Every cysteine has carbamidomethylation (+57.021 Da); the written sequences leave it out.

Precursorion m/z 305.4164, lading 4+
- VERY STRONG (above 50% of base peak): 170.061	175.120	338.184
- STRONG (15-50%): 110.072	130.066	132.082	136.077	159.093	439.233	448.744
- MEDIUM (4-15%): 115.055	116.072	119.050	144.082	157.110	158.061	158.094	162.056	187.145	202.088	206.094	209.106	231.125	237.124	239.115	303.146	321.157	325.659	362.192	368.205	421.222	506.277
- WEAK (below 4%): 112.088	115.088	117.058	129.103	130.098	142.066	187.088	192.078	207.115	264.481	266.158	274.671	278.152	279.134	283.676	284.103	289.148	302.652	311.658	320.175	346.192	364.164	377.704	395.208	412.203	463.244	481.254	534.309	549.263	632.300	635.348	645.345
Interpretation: WNKHTLTYR
Chance of being right: 0.90
Other contenders: nothing close
PTMs: none | Chemical formula: C56H83N17O14 | Calculated mass: 1217.6305 Da | Precursor error: +4.9 ppm | Matched intensity: 48% | Protein's organism: Homo sapiens | Measured neutral mass: 1217.636 Da | Residues the ladder does not order: W1-L6
Identified fragments:
110.072  H immonium
112.088  R-NH3 immonium
136.077  Y immonium
157.110  y1-H2O
158.094  y1-NH3
159.093  W immonium
175.120  y1
239.115  int. HT
284.103  b2-NH3
321.157  y2-NH3
325.659  b5-NH3 2+
338.184  y2
412.203  b3-NH3
421.222  y3-H2O
439.233  y3
481.254  int. NKHT
534.309  y4-H2O
549.263  b4-NH3
635.348  y5-H2O

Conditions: Organism: Homo sapiens. The peptides come from proteins digested with trypsin. Fragmentation technique: HCD.